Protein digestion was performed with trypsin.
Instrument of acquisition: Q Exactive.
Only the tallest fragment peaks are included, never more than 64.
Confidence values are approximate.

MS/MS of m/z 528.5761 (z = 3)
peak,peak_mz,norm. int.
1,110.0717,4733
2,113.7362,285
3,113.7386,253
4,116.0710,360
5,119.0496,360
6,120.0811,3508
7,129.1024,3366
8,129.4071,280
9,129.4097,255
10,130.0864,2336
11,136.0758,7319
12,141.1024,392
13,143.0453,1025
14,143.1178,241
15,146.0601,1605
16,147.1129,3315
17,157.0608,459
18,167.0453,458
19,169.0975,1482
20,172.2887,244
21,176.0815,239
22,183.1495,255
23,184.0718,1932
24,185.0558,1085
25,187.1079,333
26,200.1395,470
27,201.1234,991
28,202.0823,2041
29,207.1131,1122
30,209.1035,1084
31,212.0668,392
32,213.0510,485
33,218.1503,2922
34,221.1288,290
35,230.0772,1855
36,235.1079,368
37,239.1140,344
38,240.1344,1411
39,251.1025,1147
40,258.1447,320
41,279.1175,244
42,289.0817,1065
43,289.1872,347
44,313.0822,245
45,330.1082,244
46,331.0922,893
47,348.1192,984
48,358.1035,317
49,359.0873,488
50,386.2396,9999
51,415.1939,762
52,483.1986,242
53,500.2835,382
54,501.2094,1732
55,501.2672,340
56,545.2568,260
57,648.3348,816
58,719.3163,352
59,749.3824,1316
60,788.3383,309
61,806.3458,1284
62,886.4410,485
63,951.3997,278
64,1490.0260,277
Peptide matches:
1. NDYSFAHTFDPAAK [0.99]
Calculated mass: 1582.7052 Da
Explained intensity: 75%
Bond coverage: 9 of 13
Measured neutral mass: 1582.706 Da
Stretches of unproven order: N1-D2, Y3-A6
What each peak is: 147.1129 y1, 218.1503 y2, 289.1872 y3, 386.2396 y4, 501.2672 y5, 648.3348 y6, 749.3824 y7, 886.4410 y8, 230.0772 b2, 129.1024 y1-18, 130.0864 y1-17, 200.1395 y2-18, 201.1234 y2-17, 212.0668 b2-18, 213.0510 b2-17, 202.0823 a2, 141.1024 PA-28 internal, 169.0975 PA internal, 207.1131 SF-28 internal, 209.1035 AH internal, 235.1079 SF internal, 239.1140 HT internal, 240.1344 PAA internal, 251.1025 YS internal, 501.2094 HTFD internal, 110.0717 Imm-H, 120.0811 Imm-F, 136.0758 Imm-Y